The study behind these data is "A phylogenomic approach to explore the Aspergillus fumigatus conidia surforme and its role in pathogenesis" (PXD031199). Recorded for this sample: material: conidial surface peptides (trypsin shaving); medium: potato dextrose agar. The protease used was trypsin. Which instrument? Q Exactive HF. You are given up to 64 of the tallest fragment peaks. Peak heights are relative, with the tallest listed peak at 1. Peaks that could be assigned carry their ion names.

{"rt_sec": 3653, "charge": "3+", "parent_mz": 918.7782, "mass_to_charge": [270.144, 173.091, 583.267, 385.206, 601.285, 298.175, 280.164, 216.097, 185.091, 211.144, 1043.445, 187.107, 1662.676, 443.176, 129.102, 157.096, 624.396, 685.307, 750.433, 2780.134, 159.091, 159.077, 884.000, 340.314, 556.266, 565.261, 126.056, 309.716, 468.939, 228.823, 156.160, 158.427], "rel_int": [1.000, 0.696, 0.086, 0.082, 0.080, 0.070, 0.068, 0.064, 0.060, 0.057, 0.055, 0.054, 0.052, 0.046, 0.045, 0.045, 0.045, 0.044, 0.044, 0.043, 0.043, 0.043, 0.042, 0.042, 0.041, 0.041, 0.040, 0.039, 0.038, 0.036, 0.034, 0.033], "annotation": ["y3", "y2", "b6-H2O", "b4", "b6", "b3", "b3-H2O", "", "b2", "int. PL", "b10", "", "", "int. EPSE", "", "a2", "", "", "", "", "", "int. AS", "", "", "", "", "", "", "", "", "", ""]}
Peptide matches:
1. SPLSSEPSEELEKEAADVVDASTLPPG, 90%
PTMs: none
Precursor error: -0.1 ppm
Explained intensity: 74%
Measured neutral mass: 2753.313 Da
Residues whose order the peaks leave open: S1-P2, S5-E6, P7-E10, L11-L24, P26-G27